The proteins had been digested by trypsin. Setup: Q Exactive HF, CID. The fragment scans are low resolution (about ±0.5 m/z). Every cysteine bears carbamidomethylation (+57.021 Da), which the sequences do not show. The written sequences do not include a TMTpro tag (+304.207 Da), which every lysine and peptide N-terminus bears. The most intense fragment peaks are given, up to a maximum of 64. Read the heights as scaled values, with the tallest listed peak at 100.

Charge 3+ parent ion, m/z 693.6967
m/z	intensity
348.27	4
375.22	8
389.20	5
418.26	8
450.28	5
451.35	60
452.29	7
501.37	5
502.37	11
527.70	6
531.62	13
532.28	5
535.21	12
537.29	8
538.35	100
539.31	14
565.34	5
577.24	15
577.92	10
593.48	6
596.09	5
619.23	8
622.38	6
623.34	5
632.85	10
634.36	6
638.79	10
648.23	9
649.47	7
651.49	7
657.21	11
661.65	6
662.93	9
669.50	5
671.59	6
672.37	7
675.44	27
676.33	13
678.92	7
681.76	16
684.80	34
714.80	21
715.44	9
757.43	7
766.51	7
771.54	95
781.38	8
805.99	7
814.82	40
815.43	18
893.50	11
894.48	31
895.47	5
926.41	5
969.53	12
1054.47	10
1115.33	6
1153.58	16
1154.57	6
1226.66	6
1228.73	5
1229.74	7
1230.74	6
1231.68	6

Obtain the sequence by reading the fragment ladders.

A precursor at m/z 693.6967 with charge 3+ means a neutral mass of 2078.068 Da.

Take water plus a proton (19.018) as the start and read the y series from the C-terminus:
y1 451.35: +432.33 = K(+304.21)
y2 538.35: +87.00 = S
y3 651.49: +113.14 = L/I
y4 766.51: +115.02 = D
y5 926.41: +159.90 = C(+57.02)
From the last y ion to the intact peptide (MH+): 1152.67 = a stretch of undetermined residues

b ions, from the N-terminus, starting at a proton (1.007):
b 781.38: +780.37 = a stretch of undetermined residues
b 894.48: +113.10 = L/I
b 1054.47: +159.99 = C(+57.02)
b 1153.58: +99.11 = V

Putting the steps together: [gap 780.37]LCVCDLSK. This is not a full sequence. Mass does not tell L from I, so L stands for either.

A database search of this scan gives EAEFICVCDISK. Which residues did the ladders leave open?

780.37 Da is [+304.2071]-EAEF, whose residues add up to 780.398.
Whole peptide: calculated 2078.067 Da, measured 2078.068.

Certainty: 99%
Ion assignments: 451.35 (y1+); 452.29 (y1+ M+1); 538.35 (y2+); 539.31 (y2+ M+1); 577.24 (b7++); 593.48 (y7++); 648.23 (b8-H2O++); 651.49 (y3+); 657.21 (b8++); 714.80 (b9++); 766.51 (y4+); 771.54 (b10++); 781.38 (b4+); 805.99 (b11-H2O++); 814.82 (b11++); 894.48 (b5+); 895.47 (b5+ M+1); 926.41 (y5+); 1054.47 (b6+); 1153.58 (b7+); 1154.57 (b7+ M+1)